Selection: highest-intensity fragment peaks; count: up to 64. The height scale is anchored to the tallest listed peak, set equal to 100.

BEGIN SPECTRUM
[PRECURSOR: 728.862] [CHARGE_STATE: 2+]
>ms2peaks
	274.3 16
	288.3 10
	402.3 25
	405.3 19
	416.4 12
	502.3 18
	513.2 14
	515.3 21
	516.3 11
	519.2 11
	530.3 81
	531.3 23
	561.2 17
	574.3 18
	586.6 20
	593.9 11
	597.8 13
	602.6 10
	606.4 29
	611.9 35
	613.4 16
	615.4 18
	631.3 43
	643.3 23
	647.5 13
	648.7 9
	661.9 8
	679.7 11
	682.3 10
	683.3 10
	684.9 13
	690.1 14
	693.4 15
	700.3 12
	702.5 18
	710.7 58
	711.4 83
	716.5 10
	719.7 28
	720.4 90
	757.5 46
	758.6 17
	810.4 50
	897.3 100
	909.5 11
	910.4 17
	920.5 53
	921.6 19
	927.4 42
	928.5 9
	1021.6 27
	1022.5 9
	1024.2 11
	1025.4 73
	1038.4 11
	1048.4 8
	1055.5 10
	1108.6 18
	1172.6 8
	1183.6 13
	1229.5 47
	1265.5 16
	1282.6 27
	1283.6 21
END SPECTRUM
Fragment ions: y2 at 274.3, y3 at 402.3, y4-NH3 at 513.2, b5-H2O at 519.2, y4 at 530.3, y4 M+1 at 531.3, y10++ at 611.9, y5 at 643.3, b6-H2O at 682.3, b6-NH3 at 683.3, b6 at 700.3, precursor-H2O++ at 719.7, y6 at 757.5, y6 M+1 at 758.6, b8-NH3 at 910.4, y7 at 920.5, y7 M+1 at 921.6, b8 at 927.4, b8 M+1 at 928.5, y8 at 1021.6, y8 M+1 at 1022.5, b9-NH3 at 1038.4, b9 at 1055.5, y9 at 1108.6, b10 at 1183.6, b11-NH3 at 1265.5, b11 at 1282.6, b11 M+1 at 1283.6
Proposed peptide: SFNSTYNIQQVR
How sure: 99%
Mods: none
Formula: C63H97N19O21
Calculated monoisotopic mass: 1455.7106 Da
Explained intensity: 41%
Cleavages seen: 10 of 11
Neutral mass: 1455.709 Da
Residues whose order the peaks leave open: S1-F2

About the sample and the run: The study covers Bathymodiolus thermophilus and Bathymodiolus azoricus. Experimental condition: material: gill tissue. Protein digestion was performed with trypsin. Low-resolution MS/MS; allow 0.5 m/z on fragment masses.